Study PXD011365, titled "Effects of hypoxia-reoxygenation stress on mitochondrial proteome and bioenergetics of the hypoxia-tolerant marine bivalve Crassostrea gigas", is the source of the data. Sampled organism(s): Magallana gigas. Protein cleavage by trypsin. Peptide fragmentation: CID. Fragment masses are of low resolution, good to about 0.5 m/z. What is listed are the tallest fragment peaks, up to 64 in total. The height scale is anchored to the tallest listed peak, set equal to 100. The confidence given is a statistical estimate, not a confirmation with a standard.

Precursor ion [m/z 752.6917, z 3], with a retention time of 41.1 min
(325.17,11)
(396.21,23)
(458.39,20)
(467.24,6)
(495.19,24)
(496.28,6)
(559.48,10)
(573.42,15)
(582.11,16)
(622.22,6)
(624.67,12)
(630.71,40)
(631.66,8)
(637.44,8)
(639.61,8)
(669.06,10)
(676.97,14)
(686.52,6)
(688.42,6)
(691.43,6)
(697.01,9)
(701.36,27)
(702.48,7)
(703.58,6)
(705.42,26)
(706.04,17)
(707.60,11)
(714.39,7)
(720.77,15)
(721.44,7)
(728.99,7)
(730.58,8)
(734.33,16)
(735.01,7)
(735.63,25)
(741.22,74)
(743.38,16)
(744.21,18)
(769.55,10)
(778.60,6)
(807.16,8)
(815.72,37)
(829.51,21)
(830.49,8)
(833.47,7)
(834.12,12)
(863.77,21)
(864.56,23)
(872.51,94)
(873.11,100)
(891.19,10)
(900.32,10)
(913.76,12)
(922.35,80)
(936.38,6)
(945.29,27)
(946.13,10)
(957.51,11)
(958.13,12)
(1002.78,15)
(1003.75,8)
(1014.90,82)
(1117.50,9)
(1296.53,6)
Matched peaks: 458.39 (y3) | 573.42 (y4) | 701.36 (y5) | 829.51 (y6) | 707.60 (y11++) | 815.72 (y13++) | 872.51 (y14++) | 582.11 (y14+++) | 922.35 (y15++) | 1014.90 (y17++) | 676.97 (y17+++) | 778.60 (b14++) | 900.32 (b16++) | 325.17 (b3-H2O) | 396.21 (b4-H2O) | 705.42 (b13-H2O++) | 769.55 (b14-H2O++) | 833.47 (b15-H2O++) | 891.19 (b16-H2O++) | 686.52 (a7) | 957.51 (b9 or y16++) | 702.48 (y5 isotope) | 830.49 (y6 isotope)
Likeliest peptide: EVNAVNSENDKNLQQDPWR [99%]
Chemical formula: C94H146N30O35
Monoisotopic mass: 2255.0567 Da
Share of listed intensity explained: 46%
Bonds covered: 9 of 18
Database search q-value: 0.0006
Observed mass: 2255.053 Da
Residues whose order the peaks leave open: E1-V2, N3-A4, S7-E8, N9-L13, P17-R19